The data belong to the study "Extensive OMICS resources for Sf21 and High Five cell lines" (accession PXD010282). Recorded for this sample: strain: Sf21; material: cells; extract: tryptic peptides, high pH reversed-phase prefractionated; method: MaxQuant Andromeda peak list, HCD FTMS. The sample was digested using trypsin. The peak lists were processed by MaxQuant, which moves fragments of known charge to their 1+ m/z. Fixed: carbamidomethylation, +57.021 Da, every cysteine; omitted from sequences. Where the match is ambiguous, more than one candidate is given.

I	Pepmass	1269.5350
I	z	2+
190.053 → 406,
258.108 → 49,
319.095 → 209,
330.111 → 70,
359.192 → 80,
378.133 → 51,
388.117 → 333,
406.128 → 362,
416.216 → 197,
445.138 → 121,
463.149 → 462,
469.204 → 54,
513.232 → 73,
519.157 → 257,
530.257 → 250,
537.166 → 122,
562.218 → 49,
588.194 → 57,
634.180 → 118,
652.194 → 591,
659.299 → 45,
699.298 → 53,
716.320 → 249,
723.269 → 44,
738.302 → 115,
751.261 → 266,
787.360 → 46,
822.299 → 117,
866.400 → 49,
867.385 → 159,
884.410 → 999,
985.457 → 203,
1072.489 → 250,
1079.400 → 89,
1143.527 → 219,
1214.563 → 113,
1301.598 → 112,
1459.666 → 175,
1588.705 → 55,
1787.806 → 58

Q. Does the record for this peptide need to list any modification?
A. Yes. Modification list: acetylation on the N-terminus and oxidation on M1.

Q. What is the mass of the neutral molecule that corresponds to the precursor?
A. Take the m/z, subtract 1.00728, multiply what remains by 2, and you get 2537.055 Da.

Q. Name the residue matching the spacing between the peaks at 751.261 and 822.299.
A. A difference of 71.038 is observed; it matches alanine (A), residue mass 71.037.

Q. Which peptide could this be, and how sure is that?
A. [Acetyl]-M[Oxidation]ESMDVAQEGTSAASTPAGENGPDK
Estimated confidence: 0.99

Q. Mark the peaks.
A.
  190.053 b1
  258.108 int QE
  319.095 b2
  359.192 y3
  378.133 a3
  388.117 b3-H2O
  406.128 b3
  416.216 y4
  463.149 int ESMD
  469.204 int PAGEN
  513.232 y5-NH3
  519.157 b4-H2O
  530.257 y5
  537.166 b4
  588.194 b5-CH4SO
  634.180 b5-H2O
  652.194 b5
  659.299 y6
  699.298 y7-NH3
  716.320 y7
  723.269 a6
  751.261 b6
  787.360 y8
  822.299 b7
  866.400 y9-H2O
  867.385 y9-NH3
  884.410 y9
  985.457 y10
  1072.489 y11
  1079.400 b9
  1143.527 y12
  1214.563 y13
  1301.598 y14
  1459.666 y16
  1588.705 y17
  1787.806 y19

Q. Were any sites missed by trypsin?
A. Missed sites: 0.